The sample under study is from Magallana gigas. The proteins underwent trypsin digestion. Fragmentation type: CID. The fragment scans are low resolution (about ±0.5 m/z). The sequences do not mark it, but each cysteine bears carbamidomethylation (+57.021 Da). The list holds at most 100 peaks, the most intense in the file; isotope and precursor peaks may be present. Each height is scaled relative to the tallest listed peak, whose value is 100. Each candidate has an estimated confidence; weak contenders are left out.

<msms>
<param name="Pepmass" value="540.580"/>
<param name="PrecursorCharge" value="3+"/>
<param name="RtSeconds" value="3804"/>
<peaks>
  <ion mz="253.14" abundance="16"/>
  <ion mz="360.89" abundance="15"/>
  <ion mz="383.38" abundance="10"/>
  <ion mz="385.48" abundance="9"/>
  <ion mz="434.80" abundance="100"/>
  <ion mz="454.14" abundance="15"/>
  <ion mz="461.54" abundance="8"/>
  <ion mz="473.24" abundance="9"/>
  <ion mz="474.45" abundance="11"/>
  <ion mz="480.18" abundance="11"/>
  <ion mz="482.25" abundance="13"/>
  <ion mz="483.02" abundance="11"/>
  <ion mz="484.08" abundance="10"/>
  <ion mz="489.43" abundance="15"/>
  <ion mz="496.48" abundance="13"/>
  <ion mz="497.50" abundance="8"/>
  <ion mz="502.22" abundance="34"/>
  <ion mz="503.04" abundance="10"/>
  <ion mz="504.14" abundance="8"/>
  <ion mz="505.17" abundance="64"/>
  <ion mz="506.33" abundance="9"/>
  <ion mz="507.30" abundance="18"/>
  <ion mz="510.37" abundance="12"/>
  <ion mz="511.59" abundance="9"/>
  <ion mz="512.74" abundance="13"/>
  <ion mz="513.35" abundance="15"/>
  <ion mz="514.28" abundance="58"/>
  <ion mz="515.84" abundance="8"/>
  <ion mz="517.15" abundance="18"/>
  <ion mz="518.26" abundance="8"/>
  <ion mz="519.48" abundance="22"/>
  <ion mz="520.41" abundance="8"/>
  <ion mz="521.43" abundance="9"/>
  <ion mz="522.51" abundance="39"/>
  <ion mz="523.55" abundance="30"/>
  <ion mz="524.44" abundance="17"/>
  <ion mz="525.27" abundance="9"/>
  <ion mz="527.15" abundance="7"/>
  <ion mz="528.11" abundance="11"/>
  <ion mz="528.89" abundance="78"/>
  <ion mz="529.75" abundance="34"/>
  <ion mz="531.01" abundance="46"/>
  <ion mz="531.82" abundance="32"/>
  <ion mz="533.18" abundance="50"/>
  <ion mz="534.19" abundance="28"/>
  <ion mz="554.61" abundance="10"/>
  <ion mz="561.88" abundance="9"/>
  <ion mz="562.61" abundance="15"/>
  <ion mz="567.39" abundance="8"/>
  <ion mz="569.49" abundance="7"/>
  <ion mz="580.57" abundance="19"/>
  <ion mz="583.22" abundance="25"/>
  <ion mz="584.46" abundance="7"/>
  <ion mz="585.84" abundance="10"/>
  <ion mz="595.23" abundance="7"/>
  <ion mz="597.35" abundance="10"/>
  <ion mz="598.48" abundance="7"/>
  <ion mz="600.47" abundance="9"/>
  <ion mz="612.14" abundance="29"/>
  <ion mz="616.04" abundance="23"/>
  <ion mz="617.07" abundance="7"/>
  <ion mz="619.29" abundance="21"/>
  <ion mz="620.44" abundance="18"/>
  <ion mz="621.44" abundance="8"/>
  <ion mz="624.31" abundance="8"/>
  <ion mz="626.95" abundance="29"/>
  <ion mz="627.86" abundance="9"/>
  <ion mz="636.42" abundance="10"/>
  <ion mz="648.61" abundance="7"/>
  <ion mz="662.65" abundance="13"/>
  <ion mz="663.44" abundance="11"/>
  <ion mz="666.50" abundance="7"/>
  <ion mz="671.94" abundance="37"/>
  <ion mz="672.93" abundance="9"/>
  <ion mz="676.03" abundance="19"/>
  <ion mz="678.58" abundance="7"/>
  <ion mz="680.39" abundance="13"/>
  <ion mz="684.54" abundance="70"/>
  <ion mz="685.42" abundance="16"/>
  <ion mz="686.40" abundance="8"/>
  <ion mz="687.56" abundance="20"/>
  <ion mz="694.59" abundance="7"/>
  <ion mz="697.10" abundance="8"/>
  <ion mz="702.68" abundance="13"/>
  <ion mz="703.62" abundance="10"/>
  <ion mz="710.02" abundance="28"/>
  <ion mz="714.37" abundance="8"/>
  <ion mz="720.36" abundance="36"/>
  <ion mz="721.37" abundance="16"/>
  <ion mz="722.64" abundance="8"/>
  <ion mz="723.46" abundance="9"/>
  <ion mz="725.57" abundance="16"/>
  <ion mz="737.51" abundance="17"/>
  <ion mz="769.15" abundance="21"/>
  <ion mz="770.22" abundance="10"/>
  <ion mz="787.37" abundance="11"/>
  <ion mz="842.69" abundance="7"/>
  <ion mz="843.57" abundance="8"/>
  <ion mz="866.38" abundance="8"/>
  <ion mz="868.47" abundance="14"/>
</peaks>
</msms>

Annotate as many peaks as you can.
253.14	b(2)
502.22	y(13)+++
515.84	y(9)-H2O++
519.48	b(9)++
583.22	y(5)
626.95	y(11)++
636.42	b(11)++
671.94	b(12)++
684.54	y(12)++
720.36	y(6)
721.37	y(6) M+1
737.51	b(13)++
787.37	b(7)

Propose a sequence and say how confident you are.
DHDGFNTLHYAAMK
Confidence in the match: confident, 99%

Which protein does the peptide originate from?
Serine/threonine-protein phosphatase 6 regulatory ankyrin repeat subunit A (CGI_10012572, K1QNR3), residues 502 to 515.

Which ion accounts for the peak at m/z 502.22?
The peak at m/z 502.22 belongs to y(13)+++, i.e. the last 13 residues (HDGFNTLHYAAMK), charge 3+.

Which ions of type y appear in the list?
y5, y6, y11, y12 and y13.

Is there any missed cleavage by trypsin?
None present.